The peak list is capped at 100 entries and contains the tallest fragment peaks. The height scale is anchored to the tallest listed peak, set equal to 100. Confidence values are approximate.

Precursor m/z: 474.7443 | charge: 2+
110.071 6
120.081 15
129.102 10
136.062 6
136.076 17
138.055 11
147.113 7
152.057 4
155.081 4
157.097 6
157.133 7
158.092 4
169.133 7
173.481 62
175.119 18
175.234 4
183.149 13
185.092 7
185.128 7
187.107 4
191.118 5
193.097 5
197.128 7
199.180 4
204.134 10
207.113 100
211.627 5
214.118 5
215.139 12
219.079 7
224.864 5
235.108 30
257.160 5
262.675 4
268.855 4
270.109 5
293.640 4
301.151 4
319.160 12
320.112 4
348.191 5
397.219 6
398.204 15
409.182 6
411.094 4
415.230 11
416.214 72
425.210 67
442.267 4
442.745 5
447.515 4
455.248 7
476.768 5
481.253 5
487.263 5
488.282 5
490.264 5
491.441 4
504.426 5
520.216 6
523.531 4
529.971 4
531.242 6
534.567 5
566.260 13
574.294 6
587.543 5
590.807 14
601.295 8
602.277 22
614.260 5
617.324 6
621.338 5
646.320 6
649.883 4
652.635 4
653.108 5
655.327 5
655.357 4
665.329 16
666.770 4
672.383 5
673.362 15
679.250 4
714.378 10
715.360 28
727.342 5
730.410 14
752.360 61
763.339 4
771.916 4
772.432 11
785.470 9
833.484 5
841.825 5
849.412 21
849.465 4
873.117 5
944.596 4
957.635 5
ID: SFIADPNGK (98%)
Chemical formula: C42H65N11O14
Matched intensity: 22%
Backbone bonds with an ion: 5 of 8
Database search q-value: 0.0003
From protein: Protein kinase domain-containing protein (CHLRE_10g457700v5, A0A2K3DBM5)
Order taken from the database: S1-F2, A4-D5, P6-N7
What each peak is: y1 +K = 147.11, y2 +G = 204.13, y4 +PN = 415.23, y6 +AD = 601.30, y6 2+ = 301.15, y7 +I = 714.38, b2 +SF = 235.11, b3 +I = 348.19, y1-H2O = 129.10, y2-NH3 = 187.11, y4-H2O = 397.22, y4-NH3 = 398.20, b7-H2O = 727.34, a2 = 207.11, Imm-F = 120.08

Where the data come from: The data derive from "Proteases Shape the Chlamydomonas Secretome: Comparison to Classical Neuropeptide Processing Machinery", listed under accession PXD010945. Organism(s): Chlamydomonas reinhardtii. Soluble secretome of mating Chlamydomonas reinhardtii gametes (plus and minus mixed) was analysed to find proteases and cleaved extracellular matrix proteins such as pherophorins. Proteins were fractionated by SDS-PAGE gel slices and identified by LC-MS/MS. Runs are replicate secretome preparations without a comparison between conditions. Experimental condition: material: soluble secretome of mating gametes; extract: SDS-PAGE gel slice, tryptic digest. Digest: trypsin. Run on Orbitrap Fusion, fragmented with HCD.